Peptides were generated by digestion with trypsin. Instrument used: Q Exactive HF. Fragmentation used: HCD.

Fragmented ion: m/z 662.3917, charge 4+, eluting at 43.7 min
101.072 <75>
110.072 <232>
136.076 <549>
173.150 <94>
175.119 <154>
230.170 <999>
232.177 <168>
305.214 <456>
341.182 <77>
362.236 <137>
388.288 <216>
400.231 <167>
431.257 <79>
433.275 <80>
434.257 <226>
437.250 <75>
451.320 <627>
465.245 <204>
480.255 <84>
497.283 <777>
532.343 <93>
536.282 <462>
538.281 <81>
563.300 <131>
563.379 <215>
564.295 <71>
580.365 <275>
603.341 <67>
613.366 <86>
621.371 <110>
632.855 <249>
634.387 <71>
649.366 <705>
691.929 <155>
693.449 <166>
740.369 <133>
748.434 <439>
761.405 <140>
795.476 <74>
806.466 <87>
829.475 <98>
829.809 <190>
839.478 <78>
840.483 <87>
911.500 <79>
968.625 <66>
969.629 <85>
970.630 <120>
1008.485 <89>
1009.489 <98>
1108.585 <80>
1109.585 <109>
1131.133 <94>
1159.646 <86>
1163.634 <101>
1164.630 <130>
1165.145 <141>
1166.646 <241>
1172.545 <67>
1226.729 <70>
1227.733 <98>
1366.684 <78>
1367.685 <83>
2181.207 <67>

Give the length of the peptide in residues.
Its length is 13 residues.

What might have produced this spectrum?
(tmtpro)-EEK(tmtpro)GPDAADK(tmtpro)LEK(tmtpro) - 99%

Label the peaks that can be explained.
- 451.32: y1
- 305.21: intact tag
- 580.37: y2
- 632.86: b6(2+)
- 434.26: b1
- 563.38: y4(2+)
- 693.45: y3
- 691.93: y7(2+)
- 761.41: b9(2+)
- 563.30: b2

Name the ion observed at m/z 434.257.
The signal at m/z 434.257 is annotated b1: the first residue (E), charge 1+.

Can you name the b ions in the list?
b1, b2, b6 and b9.

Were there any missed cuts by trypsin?
It contains 2, located after K3 and K10.

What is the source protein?
ATPase GET3B (GET3B, A1L4Y1), residues 282 to 294; number of other genes with the same peptide: 2.